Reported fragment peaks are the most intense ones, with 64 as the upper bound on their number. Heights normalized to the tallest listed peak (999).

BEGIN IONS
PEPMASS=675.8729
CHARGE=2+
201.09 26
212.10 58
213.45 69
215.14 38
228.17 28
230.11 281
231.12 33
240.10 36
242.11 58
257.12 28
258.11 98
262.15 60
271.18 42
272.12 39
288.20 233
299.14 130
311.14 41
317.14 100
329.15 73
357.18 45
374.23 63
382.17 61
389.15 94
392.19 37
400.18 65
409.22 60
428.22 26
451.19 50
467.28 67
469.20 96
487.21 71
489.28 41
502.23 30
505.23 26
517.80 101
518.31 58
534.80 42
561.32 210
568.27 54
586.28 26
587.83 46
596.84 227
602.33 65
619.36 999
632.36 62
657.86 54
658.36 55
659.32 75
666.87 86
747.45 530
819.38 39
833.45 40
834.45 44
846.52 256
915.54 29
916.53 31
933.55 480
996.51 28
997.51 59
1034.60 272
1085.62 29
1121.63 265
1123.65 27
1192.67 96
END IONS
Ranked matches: {"SAASTSVKPIFSR": 0.99}
Modified residues: none; Molecular formula: C59H99N17O19; Observed mass: 1349.731 Da; Cleavage: one end was not made by the enzyme; Order not fixed by the main ion series: P9-I10, S12-R13
Fragment assignments: y2 = 262.15, y3 = 409.22, y5 = 619.36, y6 = 747.45, y6(2+) = 374.23, y7 = 846.52, y8 = 933.55, y8(2+) = 467.28, y9 = 1034.60, y9(2+) = 517.80, y10 = 1121.63, y10(2+) = 561.32, y11 = 1192.67, y11(2+) = 596.84, y12(2+) = 632.36, b3 = 230.11, b4 = 317.14, b6 = 505.23, y3-NH3 = 392.19, y5-NH3 = 602.33, y8-H2O = 915.54, y8-NH3 = 916.53, y11-H2O(2+) = 587.83, b3-H2O = 212.10, b4-H2O = 299.14, b5-H2O = 400.18, b6-H2O = 487.21, b7-H2O = 586.28, precursor-H2O(2+) = 666.87, internal-VK = 228.17

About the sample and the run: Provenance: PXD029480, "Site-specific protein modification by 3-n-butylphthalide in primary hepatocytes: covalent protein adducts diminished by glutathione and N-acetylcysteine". The sample under study is from Rattus norvegicus. Proteins were digested with trypsin. Tandem mass spectra were obtained on Q Exactive HF-X.